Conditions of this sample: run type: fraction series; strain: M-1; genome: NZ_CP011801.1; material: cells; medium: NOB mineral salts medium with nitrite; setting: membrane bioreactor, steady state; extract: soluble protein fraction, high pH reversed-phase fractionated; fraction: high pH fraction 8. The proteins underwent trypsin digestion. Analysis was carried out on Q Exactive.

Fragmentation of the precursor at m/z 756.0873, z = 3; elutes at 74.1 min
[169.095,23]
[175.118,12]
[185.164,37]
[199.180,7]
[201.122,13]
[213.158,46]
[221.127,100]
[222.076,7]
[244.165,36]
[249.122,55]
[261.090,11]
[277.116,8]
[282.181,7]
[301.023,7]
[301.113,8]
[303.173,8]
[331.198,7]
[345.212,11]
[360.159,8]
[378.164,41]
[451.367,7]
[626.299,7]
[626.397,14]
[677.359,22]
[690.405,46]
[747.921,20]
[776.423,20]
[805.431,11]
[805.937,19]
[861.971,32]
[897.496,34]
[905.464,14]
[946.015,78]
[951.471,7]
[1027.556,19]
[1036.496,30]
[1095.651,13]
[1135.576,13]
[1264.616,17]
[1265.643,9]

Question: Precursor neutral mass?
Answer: Mass (neutral) 2265.240 Da, computed as (m/z − 1.00728) × 3.

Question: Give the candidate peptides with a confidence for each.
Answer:
1) VLYPALDDQRPATLSPAIIGR | near certain

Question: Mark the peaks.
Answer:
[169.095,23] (int PA)
[175.118,12] (y1)
[185.164,37] (a2)
[199.180,7] (unassigned)
[201.122,13] (int LS)
[213.158,46] (b2)
[221.127,100] (unassigned)
[222.076,7] (unassigned)
[244.165,36] (unassigned)
[249.122,55] (unassigned)
[261.090,11] (unassigned)
[277.116,8] (unassigned)
[282.181,7] (int PAL)
[301.023,7] (unassigned)
[301.113,8] (unassigned)
[303.173,8] (unassigned)
[331.198,7] (unassigned)
[345.212,11] (unassigned)
[360.159,8] (unassigned)
[378.164,41] (unassigned)
[451.367,7] (unassigned)
[626.299,7] (unassigned)
[626.397,14] (y6)
[677.359,22] (unassigned)
[690.405,46] (y13++)
[747.921,20] (y14++)
[776.423,20] (unassigned)
[805.431,11] (y15++)
[805.937,19] (y15++ 13C)
[861.971,32] (y16++)
[897.496,34] (y17++)
[905.464,14] (unassigned)
[946.015,78] (y18++)
[951.471,7] (unassigned)
[1027.556,19] (y19++)
[1036.496,30] (unassigned)
[1095.651,13] (y11)
[1135.576,13] (unassigned)
[1264.616,17] (unassigned)
[1265.643,9] (unassigned)